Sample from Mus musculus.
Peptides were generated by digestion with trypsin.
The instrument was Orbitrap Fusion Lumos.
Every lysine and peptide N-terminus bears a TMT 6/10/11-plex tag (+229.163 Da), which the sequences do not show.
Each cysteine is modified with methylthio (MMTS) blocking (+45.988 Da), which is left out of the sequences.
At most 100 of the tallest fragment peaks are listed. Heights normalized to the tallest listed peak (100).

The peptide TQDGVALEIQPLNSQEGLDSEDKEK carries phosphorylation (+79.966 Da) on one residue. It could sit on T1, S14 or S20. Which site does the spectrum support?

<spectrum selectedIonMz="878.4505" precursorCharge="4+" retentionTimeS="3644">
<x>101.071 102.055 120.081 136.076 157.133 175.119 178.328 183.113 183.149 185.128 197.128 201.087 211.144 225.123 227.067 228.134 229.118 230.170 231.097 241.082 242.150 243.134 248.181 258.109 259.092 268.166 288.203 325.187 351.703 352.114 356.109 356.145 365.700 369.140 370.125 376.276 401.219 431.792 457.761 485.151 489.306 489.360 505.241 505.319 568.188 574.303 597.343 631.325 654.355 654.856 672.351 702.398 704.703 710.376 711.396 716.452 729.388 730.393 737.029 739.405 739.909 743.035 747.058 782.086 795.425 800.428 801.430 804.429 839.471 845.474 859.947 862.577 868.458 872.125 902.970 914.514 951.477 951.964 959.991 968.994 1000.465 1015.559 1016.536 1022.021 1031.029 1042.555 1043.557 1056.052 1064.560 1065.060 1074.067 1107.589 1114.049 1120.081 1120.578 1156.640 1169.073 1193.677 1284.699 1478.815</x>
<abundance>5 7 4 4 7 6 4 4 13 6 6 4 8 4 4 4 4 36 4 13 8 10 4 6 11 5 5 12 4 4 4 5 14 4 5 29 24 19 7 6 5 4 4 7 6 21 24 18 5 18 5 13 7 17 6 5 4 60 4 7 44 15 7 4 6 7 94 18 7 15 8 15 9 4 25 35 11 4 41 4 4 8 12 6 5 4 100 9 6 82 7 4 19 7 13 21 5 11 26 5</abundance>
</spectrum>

The site turns out to be S14: TQDGVALEIQPLNS[Phospho]QEGLDSEDKEK. Ion(s) y6^2 at 597.343, y9^2 at 739.909 and y10^2 at 804.429: match for S14, no match for S20. Take b5 at 730.393, b6 at 801.430 and b8 at 1043.557: this evidence fits S14 and not T1.

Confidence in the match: 99%
Marked peaks:
imm Q: 101.071
imm E: 102.055
int(AL-CO): 157.133
int(PL-CO): 183.149
int(AL): 185.128
int(PL): 211.144
int(LE-H2O): 225.123
int(LN): 228.134
int(LD): 229.118
intact tag: 230.170
int(IQ): 242.150
int(LE): 243.134
int(QE): 258.109
int(PLN): 325.187
y1: 376.276
y3^2: 431.792
y4^2: 489.306
y2: 505.319
b3: 574.303
y6^2: 597.343
b4: 631.325
y7^2: 654.856
y8-H2O^2: 702.398
y8^2: 711.396
b5: 730.393
y9^2: 739.909
y15^3: 743.035
y10-H2O^2: 795.425
b6: 801.430
y10^2: 804.429
y11-NH3^2: 859.947
y3: 862.577
y11^2: 868.458
y12-H3PO4^2: 902.970
b7: 914.514
y12^2: 951.964
y13-H3PO4^2: 959.991
y13-NH3^2: 1000.465
a8: 1015.559
y14-H3PO4^2: 1016.536
b8: 1043.557
y15-H3PO4^2: 1065.060
y15^2: 1114.049
b9: 1156.640
y16-H2O^2: 1169.073
y6: 1193.677
b10: 1284.699
y9: 1478.815